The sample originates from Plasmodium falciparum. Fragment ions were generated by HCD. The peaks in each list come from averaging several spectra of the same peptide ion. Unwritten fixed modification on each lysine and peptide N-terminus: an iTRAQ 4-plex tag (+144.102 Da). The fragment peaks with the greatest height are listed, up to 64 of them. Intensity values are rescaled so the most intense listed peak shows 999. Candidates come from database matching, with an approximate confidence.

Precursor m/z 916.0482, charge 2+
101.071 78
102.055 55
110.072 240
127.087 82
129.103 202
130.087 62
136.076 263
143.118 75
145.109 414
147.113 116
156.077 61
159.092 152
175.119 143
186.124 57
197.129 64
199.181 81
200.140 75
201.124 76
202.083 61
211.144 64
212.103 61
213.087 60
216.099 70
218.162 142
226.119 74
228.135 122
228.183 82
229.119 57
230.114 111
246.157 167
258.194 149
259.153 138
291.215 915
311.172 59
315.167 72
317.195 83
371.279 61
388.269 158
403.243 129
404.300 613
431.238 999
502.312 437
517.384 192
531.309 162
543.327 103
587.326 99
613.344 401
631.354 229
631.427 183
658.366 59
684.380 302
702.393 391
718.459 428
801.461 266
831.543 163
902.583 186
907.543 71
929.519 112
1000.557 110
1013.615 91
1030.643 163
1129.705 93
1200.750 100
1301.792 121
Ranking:
1. TANVTAVQAISNILK, 99%
Mods: only the fixed ones
Molecular formula: C75[13C]6H143N21[15N]2O24
Calculated monoisotopic mass: 1830.0818 Da
Explained intensity: 67%
Backbone bonds with an ion: 14 of 14
Assignments:
101.071 78 Imm-Q
102.055 55 ?
110.072 240 ?
127.087 82 ?
129.103 202 ?
130.087 62 ?
136.076 263 ?
143.118 75 ?
145.109 414 tag ion
147.113 116 ?
156.077 61 ?
159.092 152 ?
175.119 143 ?
186.124 57 ?
197.129 64 ?
199.181 81 ?
200.140 75 VQ-CO internal
201.124 76 VT internal
202.083 61 SN internal
211.144 64 ?
212.103 61 ?
213.087 60 ?
216.099 70 ?
218.162 142 a1
226.119 74 ?
228.135 122 VQ internal
228.183 82 ?
229.119 57 ?
230.114 111 ?
246.157 167 b1
258.194 149 ?
259.153 138 ?
291.215 915 y1
311.172 59 ?
315.167 72 NVT internal
317.195 83 b2
371.279 61 ?
388.269 158 ?
403.243 129 a3
404.300 613 y2
431.238 999 b3
502.312 437 ?
517.384 192 y3
531.309 162 ?
543.327 103 ?
587.326 99 ?
613.344 401 b5-H2O
631.354 229 b5
631.427 183 y4
658.366 59 ?
684.380 302 b6-H2O
702.393 391 b6
718.459 428 y5
801.461 266 b7
831.543 163 y6
902.583 186 y7
907.543 71 parent-NH3^2
929.519 112 b8
1000.557 110 b9
1013.615 91 y8-NH3
1030.643 163 y8
1129.705 93 y9
1200.750 100 y10
1301.792 121 y11